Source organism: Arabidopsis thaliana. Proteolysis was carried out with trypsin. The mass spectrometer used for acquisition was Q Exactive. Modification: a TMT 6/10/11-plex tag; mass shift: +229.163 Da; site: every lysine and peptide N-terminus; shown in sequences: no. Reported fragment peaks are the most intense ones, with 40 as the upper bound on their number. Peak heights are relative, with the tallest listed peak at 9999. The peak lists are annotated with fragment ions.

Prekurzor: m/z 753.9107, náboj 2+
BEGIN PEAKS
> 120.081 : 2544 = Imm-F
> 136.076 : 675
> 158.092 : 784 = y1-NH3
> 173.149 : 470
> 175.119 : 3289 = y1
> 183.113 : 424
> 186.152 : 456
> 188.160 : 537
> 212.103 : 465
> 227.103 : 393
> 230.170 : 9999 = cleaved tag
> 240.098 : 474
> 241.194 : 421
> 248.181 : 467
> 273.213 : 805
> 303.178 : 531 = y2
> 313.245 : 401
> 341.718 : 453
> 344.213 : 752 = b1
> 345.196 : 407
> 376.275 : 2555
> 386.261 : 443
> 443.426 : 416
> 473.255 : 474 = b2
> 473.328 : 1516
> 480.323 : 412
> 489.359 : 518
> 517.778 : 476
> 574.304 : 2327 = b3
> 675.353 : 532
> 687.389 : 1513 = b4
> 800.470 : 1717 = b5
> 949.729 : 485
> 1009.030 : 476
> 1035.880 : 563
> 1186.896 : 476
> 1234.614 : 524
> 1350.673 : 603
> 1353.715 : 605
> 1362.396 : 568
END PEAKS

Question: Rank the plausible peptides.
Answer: NETILFEQQR (confident, 99%)

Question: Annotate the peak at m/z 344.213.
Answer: What appears at m/z 344.213 is b1, namely the first residue (N), charge 1+.